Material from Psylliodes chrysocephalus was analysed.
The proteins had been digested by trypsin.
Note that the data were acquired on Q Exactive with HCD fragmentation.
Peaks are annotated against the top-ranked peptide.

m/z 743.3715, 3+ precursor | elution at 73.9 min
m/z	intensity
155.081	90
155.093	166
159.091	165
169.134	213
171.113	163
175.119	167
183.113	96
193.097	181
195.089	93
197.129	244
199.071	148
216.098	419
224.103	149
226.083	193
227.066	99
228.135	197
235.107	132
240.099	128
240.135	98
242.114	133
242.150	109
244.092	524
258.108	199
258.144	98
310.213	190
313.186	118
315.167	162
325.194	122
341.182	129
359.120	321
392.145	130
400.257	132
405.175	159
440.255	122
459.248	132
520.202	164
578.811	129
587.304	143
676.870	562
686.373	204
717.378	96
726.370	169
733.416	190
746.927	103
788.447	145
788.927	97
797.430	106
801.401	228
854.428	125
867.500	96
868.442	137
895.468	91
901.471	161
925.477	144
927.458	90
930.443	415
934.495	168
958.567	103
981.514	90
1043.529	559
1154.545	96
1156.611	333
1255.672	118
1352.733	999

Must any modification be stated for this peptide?
No, nothing to report.

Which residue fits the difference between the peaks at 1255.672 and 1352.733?
The difference is 97.061, which corresponds to proline (P), residue mass 97.053.

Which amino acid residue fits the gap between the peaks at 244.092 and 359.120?
The distance between the peaks is 115.028, which fits the residue mass of aspartate (D), 115.027.

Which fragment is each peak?
175.119 y1 +R
459.248 y3 +FH
587.304 y4 +Q
686.373 y5 +V
801.401 y6 +D
930.443 y7 +E
1043.529 y8 +L
1156.611 y9 +I
578.811 y9^2+
1255.672 y10 +V
1352.733 y11 +P
676.870 y11^2+
733.416 y12^2+ +L
244.092 b2 +NE
359.120 b3 +D
788.927 y13-17^2+
226.083 b2-18
227.066 b2-17
216.098 a2
169.134 internal-PV-28
197.129 internal-PV
228.135 internal-VQ
240.099 internal-EQ-18
242.150 internal-QL
258.108 internal-EQ
310.213 internal-LPV
392.145 internal-EDF
405.175 internal-FEQ
520.202 internal-DFEQ

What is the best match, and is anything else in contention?
NEDFEQLPVILEDVQFHR (almost certain, 99%)

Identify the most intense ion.
m/z 1352.733 represents y11, namely the last 11 residues (PVILEDVQFHR), charge 1+.

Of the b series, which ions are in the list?
b2 and b3.

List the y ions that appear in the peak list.
y1, y3, y4, y5, y6, y7, y8, y9, y10, y11 and y12.